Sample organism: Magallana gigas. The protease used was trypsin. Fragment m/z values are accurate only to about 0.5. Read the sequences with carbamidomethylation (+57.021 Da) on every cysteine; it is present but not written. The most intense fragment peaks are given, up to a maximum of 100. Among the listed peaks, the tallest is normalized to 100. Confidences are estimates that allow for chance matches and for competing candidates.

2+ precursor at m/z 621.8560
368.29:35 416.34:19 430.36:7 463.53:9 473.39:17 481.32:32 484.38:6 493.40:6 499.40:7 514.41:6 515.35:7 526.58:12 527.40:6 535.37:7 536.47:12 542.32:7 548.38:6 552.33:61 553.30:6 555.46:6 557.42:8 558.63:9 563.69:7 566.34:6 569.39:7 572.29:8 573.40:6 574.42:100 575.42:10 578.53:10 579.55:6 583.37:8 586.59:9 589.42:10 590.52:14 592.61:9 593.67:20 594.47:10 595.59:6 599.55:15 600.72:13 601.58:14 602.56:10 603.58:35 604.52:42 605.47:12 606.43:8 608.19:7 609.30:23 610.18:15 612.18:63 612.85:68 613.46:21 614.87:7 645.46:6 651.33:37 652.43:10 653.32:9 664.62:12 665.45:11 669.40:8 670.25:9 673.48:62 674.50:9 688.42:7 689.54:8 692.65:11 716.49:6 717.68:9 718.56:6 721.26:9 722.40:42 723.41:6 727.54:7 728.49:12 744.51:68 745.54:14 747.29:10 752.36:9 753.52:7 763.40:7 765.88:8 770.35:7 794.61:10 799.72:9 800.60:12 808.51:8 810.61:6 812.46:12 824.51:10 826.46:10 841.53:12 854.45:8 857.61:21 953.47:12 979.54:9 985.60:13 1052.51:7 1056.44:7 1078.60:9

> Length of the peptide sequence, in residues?
11 residues in total.

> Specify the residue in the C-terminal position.
Lysine, i.e. K.

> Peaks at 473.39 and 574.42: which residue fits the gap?
A difference of 101.03 is observed; it matches threonine (T), residue mass 101.05.

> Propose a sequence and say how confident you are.
1. EQQLAVTNIVK | 99%

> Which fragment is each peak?
473.39 is y4, 574.42 is y5, 673.48 is y6, 744.51 is y7, 857.61 is y8, 985.60 is y9, 493.40 is y9++, 499.40 is b4, 669.40 is b6, 727.54 is y7-NH3, 368.29 is b3-H2O, 481.32 is b4-H2O, 552.33 is b5-H2O, 752.36 is b7-H2O, 979.54 is b9-H2O, 1078.60 is b10-H2O, 542.32 is a5, 612.85 is precursor-H2O++, 575.42 is y5 iso1, 674.50 is y6 iso1, 745.54 is y7 iso1

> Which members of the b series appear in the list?
b4 and b6.

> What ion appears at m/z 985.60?
The m/z 985.60 peak is y9, meaning the last 9 residues (QLAVTNIVK), charge 1+.

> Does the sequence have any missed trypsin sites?
No missed sites.

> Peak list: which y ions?
y4, y5, y6, y7, y8 and y9.